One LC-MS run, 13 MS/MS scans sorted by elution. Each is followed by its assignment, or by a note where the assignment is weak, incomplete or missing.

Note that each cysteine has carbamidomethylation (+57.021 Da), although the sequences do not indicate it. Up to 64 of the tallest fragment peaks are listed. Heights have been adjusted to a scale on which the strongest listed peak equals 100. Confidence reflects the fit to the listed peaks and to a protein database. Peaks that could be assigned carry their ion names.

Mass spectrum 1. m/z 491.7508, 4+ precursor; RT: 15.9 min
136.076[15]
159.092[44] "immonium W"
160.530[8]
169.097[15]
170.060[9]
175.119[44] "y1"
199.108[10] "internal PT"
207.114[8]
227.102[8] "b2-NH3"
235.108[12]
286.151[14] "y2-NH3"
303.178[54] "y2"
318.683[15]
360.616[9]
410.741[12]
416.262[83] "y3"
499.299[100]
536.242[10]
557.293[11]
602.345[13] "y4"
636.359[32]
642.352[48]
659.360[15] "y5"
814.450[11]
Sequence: KDPTKQHPPM(+15.99)EGWIQR
Confidence: 0.90
Runners-up: none close
Protein match: M28-family zinc peptidase (CCNA_03205, A0A0H3CE84)
Taxon: Caulobacter vibrioides

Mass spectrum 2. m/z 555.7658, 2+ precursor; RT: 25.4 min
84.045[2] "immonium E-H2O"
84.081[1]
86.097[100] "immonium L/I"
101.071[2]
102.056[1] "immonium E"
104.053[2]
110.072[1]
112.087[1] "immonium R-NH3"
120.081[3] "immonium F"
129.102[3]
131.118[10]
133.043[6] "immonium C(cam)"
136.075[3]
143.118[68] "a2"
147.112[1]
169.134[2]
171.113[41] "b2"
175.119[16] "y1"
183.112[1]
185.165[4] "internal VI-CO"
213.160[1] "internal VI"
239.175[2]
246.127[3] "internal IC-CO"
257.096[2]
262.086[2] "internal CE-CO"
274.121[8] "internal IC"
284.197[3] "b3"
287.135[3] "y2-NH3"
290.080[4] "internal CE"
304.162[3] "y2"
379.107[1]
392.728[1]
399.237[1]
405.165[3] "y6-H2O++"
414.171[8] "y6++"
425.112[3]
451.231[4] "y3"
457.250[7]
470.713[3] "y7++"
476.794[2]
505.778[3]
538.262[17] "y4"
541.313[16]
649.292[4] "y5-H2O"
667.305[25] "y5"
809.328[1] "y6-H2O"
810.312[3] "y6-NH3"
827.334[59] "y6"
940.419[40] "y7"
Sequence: AVICESFER
Confidence: 0.99
Runners-up: none close
Protein match: Aconitate hydratase (acnA, A0A0H3CE29)
Taxon: Caulobacter vibrioides

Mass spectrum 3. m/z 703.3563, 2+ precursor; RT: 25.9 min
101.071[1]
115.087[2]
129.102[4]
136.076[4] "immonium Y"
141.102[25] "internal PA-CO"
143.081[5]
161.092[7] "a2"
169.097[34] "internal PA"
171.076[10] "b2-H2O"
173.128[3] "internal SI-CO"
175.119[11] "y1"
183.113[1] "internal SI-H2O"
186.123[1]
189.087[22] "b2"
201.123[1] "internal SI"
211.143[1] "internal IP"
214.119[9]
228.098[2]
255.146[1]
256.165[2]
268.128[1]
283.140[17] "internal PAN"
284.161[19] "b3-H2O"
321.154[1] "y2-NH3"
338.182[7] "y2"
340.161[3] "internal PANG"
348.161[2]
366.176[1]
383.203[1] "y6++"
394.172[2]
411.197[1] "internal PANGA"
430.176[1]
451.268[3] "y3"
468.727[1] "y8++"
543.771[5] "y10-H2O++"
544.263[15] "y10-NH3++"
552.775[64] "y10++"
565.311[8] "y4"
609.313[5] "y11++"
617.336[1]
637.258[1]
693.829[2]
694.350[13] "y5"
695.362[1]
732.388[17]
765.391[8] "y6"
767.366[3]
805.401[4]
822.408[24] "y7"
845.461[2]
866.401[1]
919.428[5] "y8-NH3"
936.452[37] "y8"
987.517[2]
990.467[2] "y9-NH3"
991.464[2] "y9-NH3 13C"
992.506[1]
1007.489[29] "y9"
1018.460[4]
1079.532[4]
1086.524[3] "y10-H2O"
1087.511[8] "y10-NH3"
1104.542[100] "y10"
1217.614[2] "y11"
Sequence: TSIPANGAENIYR
Confidence: 0.99
Runners-up: none close
Protein match: Salicylate hydroxylase (CCNA_00539, A0A0H3C627)
Taxon: Caulobacter vibrioides
Likely also present: AAALSM(+15.99)IPTSTGAAK (2+), giving b2 143.081, b3 214.119, y8 732.388, y10 992.506, y11 1079.532

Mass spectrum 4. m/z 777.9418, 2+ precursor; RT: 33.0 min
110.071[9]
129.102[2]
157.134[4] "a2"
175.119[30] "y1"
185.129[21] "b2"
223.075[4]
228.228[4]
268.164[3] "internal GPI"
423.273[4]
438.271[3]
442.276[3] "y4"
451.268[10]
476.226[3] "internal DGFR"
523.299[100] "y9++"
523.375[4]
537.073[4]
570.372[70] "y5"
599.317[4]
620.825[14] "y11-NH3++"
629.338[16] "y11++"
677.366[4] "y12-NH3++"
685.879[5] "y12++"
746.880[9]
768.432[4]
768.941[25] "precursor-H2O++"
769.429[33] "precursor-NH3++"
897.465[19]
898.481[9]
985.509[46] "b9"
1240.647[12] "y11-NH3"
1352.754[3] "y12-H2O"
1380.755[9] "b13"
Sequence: IALPDGFRDKGPIR
Confidence: 0.90
Runners-up: none close
Protein match: Cell division protein DipM (dipM, A0A0H3C9Q9)
Taxon: Caulobacter vibrioides

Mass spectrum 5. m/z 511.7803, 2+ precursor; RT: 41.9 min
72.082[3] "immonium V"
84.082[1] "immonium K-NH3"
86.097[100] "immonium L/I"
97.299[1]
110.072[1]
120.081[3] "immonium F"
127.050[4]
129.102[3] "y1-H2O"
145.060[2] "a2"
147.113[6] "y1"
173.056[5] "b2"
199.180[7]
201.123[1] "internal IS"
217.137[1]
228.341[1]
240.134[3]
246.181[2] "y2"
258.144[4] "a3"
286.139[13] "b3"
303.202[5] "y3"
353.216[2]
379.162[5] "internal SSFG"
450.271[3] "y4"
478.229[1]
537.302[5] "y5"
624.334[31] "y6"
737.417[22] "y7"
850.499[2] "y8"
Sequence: GDIISSFGVK
Confidence: 0.99
Runners-up: none close
Protein match: Cell division protein DipM (dipM, A0A0H3C9Q9)
Taxon: Caulobacter vibrioides

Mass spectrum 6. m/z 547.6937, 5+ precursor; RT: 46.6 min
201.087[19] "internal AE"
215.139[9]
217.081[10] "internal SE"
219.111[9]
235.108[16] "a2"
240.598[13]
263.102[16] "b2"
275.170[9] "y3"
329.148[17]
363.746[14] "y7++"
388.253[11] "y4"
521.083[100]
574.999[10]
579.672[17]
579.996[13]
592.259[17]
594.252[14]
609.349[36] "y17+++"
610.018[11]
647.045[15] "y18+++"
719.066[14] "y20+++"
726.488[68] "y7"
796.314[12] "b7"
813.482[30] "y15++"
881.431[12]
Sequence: FDMSVSELAEANKLDTEKPLKLGAK
Confidence: 0.90
Runners-up: none close
Protein match: Cell division protein DipM (dipM, A0A0H3C9Q9)
Taxon: Caulobacter vibrioides

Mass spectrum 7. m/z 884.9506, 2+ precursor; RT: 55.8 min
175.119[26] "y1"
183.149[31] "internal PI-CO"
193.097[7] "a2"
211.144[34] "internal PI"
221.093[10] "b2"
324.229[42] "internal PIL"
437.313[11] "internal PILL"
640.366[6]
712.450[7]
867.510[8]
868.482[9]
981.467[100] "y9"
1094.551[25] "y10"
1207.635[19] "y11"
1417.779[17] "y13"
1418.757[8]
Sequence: GYMPILLPSGETAYTR
Confidence: 0.90
Runners-up: none close
Protein match: Flagellar basal-body rod protein FlgG (flgG, Q06172)
Taxon: Caulobacter vibrioides

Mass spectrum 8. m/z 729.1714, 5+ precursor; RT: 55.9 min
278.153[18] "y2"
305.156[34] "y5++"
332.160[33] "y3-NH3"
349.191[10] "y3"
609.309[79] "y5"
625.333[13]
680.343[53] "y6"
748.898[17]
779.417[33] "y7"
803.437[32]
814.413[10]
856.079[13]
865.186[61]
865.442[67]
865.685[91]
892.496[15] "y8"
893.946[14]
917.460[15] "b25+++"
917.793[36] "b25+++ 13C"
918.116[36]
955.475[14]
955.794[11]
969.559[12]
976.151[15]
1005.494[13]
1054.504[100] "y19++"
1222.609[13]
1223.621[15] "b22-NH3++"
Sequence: ALGFTNIKVDEFAKPSWSRGEESAELVAPYAMK
Confidence: 0.60
Runners-up: none close

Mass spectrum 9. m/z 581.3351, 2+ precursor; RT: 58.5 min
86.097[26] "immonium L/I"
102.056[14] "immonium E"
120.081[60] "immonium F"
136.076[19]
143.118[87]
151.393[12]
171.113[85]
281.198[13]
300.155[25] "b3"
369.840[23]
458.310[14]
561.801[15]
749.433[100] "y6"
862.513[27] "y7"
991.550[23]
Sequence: LADIEKLFGR
Confidence: 0.60
Runners-up: none close

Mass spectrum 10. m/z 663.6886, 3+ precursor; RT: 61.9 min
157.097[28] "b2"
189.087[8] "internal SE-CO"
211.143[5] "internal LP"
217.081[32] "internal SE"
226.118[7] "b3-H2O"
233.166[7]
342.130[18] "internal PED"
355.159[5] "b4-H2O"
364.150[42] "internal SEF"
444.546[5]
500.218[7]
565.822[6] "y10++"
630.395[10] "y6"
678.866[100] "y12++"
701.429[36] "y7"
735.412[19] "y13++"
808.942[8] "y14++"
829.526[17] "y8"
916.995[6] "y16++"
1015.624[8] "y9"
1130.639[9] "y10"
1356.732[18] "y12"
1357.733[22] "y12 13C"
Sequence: GVSEFLPEDWKAATLLGR
Confidence: 0.99
Runners-up: none close
Protein match: Fumarylacetoacetate hydrolase family protein (xylX, A0A0H3C4T2)
Taxon: Caulobacter vibrioides

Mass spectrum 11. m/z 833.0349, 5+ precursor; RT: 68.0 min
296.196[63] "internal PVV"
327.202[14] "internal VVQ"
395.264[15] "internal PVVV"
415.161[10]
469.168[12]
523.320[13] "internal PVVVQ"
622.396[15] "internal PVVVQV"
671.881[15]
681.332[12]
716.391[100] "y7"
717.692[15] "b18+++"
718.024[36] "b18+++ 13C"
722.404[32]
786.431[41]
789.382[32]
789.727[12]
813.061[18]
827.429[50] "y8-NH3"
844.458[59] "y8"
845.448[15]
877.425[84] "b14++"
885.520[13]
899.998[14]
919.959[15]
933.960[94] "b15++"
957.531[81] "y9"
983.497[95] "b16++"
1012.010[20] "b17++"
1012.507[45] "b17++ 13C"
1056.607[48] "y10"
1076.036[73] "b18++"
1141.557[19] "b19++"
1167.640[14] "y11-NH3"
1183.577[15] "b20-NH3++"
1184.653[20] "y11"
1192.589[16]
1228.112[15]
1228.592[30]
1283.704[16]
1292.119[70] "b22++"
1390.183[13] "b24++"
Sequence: KFYEVHAERPFYGELVGQMTAEPVVVQVLQGDNAVLK
Confidence: 0.90
Runners-up: none close
Protein match: Nucleoside diphosphate kinase (ndk, B8GW43)
Taxon: Caulobacter vibrioides

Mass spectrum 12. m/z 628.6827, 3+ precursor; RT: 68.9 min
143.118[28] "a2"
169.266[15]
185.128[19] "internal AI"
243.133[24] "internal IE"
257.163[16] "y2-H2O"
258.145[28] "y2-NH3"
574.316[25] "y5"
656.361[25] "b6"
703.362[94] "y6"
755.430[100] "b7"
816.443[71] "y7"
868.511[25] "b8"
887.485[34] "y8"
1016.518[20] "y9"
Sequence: GIEKEVVIEAIEDALQK
Confidence: 0.90
Runners-up: none close
Protein match: Transcription termination/antitermination protein NusA (nusA, A0A0H3C3M7)
Taxon: Caulobacter vibrioides

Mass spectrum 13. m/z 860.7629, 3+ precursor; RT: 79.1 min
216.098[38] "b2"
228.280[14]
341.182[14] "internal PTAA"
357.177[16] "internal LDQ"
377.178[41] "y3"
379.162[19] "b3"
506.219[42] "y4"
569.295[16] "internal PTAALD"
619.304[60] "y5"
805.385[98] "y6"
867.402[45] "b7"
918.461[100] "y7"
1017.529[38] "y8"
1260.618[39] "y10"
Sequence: TNYFQNVPTAALDQVLWLESDR
Confidence: 0.90
Runners-up: none close
Protein match: M16 family peptidase (CCNA_02661, A0A0H3CB39)
Taxon: Caulobacter vibrioides

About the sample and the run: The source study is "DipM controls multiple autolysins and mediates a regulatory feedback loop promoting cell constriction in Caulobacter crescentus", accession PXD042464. The origin of the sample is Caulobacter vibrioides. Recorded for this sample: strain: NA1000 derivative; material: cells; extract: anti-FLAG co-immunoprecipitation after formaldehyde crosslinking. The peptides come from proteins digested with trypsin. Instrument = Q Exactive Plus; fragmentation = HCD.